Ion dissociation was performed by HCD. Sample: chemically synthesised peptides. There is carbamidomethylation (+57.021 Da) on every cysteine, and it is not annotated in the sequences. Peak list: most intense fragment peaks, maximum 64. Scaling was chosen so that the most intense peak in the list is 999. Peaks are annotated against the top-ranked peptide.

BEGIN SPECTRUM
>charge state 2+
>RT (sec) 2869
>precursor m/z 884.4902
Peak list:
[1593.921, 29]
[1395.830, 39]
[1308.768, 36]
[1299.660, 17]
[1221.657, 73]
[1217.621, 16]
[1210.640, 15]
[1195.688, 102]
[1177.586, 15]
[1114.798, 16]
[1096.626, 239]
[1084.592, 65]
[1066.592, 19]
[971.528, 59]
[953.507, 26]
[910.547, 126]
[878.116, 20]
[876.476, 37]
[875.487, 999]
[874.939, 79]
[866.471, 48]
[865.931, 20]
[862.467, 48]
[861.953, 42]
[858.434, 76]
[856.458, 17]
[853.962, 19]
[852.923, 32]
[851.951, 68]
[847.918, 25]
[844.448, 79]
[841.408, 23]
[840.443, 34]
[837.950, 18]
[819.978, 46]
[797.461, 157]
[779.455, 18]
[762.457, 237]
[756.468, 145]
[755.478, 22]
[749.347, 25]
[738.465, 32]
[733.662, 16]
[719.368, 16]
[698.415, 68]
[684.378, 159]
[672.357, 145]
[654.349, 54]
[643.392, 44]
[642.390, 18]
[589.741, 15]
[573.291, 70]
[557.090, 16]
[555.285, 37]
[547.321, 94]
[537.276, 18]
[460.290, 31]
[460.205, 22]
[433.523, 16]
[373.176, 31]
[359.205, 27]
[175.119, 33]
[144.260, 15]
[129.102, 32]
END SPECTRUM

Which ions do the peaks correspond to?
ion	m/z
y1+ +R	175.119
y4+ +TLA	460.290
y5+ +S	547.321
y6+ +H	684.378
y7+ +I	797.461
y8+ +L	910.547
y9+ +W	1096.626
y10+ +V	1195.688
y11+ +L	1308.768
y12+ +S	1395.830
y12++	698.415
y13++ +K	762.457
y14++ +D	819.978
b3+ +EDK	373.176
b4+ +S	460.205
b5+ +L	573.291
b6+ +V	672.357
b7+ +W	858.434
b8+ +L	971.528
b9+ +I	1084.592
b10+ +H	1221.657
y7-H2O+	779.455
b5-H2O+	555.285
b6-H2O+	654.349
b7-NH3+	841.408
b8-H2O+	953.507
b9-H2O+	1066.592
parent-H2O++	875.487

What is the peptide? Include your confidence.
EDKSLVWLIHSTLAR
Assignment confidence: high

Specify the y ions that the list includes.
y1, y4, y5, y6, y7, y8, y9, y10, y11, y12, y13 and y14.

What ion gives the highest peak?
At m/z 875.487 the ion is parent-H2O++, which denotes the whole peptide after loss of water.

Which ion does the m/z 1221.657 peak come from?
Ion: b10+. m/z: 1221.657. Corresponds to the first 10 residues (EDKSLVWLIH), charge 1+.

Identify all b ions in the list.
b3, b4, b5, b6, b7, b8, b9 and b10.